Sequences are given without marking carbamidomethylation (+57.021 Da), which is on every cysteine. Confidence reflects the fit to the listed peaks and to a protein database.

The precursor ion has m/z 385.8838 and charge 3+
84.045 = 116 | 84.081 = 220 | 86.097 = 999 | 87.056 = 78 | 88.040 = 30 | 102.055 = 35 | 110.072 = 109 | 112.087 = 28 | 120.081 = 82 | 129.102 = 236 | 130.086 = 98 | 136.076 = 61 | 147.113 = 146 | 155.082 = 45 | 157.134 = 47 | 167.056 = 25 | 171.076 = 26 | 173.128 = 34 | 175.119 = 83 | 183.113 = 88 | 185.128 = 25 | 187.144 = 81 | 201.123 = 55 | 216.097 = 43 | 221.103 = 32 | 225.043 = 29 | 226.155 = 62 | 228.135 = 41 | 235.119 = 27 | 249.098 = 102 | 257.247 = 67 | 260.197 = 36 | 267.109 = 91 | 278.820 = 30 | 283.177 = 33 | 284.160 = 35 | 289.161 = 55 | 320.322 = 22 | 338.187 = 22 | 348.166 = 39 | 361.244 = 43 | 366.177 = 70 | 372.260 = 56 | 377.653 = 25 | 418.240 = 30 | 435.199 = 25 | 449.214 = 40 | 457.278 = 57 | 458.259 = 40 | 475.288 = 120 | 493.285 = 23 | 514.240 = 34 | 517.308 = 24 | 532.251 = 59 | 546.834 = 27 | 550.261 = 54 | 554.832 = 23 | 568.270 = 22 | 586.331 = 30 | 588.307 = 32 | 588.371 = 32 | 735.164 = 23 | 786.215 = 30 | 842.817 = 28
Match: EHVTTINTLK (99%)
Modified residues: none; Formula: C50H86N14O17; Theoretical neutral mass: 1154.6295 Da; Precursor error: +0.0 ppm; Bonds covered: 7 of 9; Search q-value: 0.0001; From protein: Desmoplakin (DSP, A0A671Y523); Protein positions: 1452-1461
Peaks accounted for:
* 84.045 = immonium E-H2O
* 84.081 = immonium K-NH3
* 86.097 = immonium L/I
* 87.056 = immonium N
* 102.055 = a1
* 110.072 = immonium H
* 129.102 = y1-H2O
* 130.086 = y1-NH3
* 147.113 = y1
* 173.128 = VT-CO internal
* 183.113 = VT-H2O internal
* 201.123 = VT internal
* 216.097 = NT internal
* 228.135 = IN internal
* 249.098 = b2-H2O
* 260.197 = y2
* 267.109 = b2
* 348.166 = b3-H2O
* 361.244 = y3
* 366.177 = b3
* 449.214 = b4-H2O
* 457.278 = y4-H2O
* 458.259 = y4-NH3
* 475.288 = y4
* 550.261 = b5-H2O
* 568.270 = b5
* 588.371 = y5

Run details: The sample material stems from Sparus aurata. Conditions of this sample: material: liver; trial: net handling; time: 45 days. Cleaved with trypsin. Spectra were acquired on Q Exactive.